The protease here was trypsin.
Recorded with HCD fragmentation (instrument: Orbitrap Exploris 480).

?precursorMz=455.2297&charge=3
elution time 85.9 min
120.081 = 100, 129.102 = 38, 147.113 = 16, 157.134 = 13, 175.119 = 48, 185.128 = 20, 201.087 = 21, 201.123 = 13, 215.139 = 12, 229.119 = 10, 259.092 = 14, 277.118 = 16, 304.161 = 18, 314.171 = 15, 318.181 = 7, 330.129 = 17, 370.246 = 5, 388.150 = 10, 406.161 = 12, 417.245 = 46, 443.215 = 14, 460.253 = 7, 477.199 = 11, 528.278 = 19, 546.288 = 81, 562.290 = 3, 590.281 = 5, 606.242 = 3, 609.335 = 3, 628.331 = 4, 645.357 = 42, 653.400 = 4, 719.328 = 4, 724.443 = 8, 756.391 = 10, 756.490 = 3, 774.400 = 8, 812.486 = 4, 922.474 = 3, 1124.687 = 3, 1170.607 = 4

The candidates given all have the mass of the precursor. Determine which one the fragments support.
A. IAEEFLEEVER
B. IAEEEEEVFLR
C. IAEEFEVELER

C.

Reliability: secure
Peak annotations: 175.119 -> y1+ | 304.161 -> y2+ | 417.245 -> y3+ | 546.288 -> y4+ | 645.357 -> y5+ | 774.400 -> y6+ | 185.128 -> b2+ | 314.171 -> b3+ | 443.215 -> b4+ | 590.281 -> b5+ | 719.328 -> b6+ | 528.278 -> y4-H2O+ | 628.331 -> y5-NH3+ | 756.391 -> y6-H2O+ | 157.134 -> a2+ | 562.290 -> a5+ | 201.087 -> internal-AE | 201.123 -> internal-EV-CO | 229.119 -> internal-EV | 259.092 -> internal-EE | 277.118 -> internal-EF | 330.129 -> internal-AEE | 388.150 -> internal-EEF-H2O | 406.161 -> internal-EEF | 477.199 -> internal-AEEF | 120.081 -> F immonium